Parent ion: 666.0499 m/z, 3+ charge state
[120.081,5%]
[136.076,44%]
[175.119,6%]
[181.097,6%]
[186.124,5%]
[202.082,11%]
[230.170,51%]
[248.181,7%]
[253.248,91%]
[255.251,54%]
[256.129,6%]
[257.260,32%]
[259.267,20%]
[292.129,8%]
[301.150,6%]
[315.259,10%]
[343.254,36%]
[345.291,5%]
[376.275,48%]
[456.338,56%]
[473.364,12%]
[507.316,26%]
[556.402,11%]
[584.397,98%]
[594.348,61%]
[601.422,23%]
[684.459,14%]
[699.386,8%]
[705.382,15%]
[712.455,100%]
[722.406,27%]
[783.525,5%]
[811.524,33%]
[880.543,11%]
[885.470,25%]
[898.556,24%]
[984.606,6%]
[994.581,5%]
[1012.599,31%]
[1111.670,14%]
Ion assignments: 376.28 is y1 +K(tmt) | 507.32 is y2 +M | 594.35 is y3 +S | 722.41 is y4 +Q | 885.47 is y5 +Y | 343.25 is b1 +(tmt)-L | 456.34 is b2 +L | 584.40 is b3 +Q | 712.46 is b4 +Q | 811.52 is b5 +V | 898.56 is b6 +S | 1012.60 is b7 +N | 1111.67 is b8 +V | 705.38 is y4-17 | 880.54 is b6-18 | 994.58 is b7-18 | 315.26 is a1 | 556.40 is a3 | 684.46 is a4 | 783.53 is a5 | 984.61 is a7 | 202.08 is internal-SN | 292.13 is internal-YQ | 301.15 is internal-VSN | 136.08 is imm Y | 230.17 is tag ion
Possible identities:
1. (tmt)-LLQQVSNVYQSMK(tmt): 99%
Mods: a TMT 6/10/11-plex tag on the N-terminus and a TMT 6/10/11-plex tag on K13
Formula: C83[13C]8H152N20[15N]2O25S
Intensity explained: 74%
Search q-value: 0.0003
From protein: Eukaryotic translation initiation factor 3 subunit A (KIW84_031807, A0A9D4XU20)
Species: Pisum sativum
Observed mass: 1995.128 Da

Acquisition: Organism: Lathyrus oleraceus subsp. oleraceus. The sample: material: seed protein isolate. Cleavage enzyme: trypsin. Mass spectrometer: Q Exactive.